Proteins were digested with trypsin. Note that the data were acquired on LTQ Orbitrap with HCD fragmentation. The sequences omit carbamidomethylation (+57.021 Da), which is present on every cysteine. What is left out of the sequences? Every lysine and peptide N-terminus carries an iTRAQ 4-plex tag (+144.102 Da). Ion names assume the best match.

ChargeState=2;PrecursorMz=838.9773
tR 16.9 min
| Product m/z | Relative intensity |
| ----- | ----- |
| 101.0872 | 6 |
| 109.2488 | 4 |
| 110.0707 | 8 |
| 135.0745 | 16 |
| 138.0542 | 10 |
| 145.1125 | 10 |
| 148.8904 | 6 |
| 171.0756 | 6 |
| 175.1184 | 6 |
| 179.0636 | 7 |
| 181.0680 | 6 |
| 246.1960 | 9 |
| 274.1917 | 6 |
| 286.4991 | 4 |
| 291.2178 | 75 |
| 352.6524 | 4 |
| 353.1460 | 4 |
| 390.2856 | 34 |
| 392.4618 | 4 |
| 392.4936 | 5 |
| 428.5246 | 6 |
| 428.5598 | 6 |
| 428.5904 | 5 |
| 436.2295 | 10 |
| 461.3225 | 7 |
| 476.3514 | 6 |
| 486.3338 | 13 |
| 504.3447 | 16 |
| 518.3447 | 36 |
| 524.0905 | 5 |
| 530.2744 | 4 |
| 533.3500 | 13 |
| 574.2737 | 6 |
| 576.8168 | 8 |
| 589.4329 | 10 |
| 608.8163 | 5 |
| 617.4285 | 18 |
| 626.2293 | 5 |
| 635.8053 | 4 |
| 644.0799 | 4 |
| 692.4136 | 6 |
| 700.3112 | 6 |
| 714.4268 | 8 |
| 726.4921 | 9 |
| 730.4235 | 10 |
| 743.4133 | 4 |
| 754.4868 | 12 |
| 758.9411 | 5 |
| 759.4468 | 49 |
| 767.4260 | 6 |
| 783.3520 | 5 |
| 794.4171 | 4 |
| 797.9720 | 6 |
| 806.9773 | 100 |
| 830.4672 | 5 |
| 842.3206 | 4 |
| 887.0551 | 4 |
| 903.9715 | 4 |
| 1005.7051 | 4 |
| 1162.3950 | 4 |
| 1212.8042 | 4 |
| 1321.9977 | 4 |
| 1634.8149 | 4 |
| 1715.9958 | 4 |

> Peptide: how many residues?
11 residues.

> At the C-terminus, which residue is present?
It is lysine (K).

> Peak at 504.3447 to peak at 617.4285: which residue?
The gap amounts to 113.0838; the matching residue is leucine or isoleucine (L/I) at residue mass 113.0841.

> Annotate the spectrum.
m/z 110.0707: immonium H
m/z 274.1917: y1-17
m/z 291.2178: y1
m/z 390.2856: y2
m/z 461.3225: y3
m/z 476.3514: a2
m/z 486.3338: b2-18
m/z 504.3447: b2
m/z 518.3447: y4
m/z 589.4329: a3
m/z 608.8163: b8^2
m/z 617.4285: b3
m/z 726.4921: a4
m/z 730.4235: y6-64
m/z 754.4868: b4
m/z 794.4171: y6
m/z 806.9773: precursor-64^2
m/z 830.4672: precursor-17^2

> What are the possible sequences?
SKLHEM(+15.99)EGAVK [very high]

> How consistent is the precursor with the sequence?
The theoretical value, m/z 838.9719, yields a relative error of +6.4 ppm.